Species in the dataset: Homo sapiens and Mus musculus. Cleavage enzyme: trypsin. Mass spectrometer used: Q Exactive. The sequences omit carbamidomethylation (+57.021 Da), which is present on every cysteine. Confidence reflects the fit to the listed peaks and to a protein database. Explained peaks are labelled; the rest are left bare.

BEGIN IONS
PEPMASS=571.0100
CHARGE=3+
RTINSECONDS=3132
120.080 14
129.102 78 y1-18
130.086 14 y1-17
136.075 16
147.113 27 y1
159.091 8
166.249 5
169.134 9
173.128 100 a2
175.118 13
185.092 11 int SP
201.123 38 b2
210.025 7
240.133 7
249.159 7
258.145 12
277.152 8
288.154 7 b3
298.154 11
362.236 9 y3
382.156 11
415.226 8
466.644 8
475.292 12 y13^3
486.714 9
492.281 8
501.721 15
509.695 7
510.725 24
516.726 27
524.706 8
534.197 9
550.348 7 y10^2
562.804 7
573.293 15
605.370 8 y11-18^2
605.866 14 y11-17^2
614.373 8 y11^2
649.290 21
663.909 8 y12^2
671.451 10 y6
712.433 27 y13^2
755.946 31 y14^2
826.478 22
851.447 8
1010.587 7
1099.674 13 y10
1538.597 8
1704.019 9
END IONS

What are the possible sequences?
1. SLSPVQATQKPLVSKK (confidence 0.99)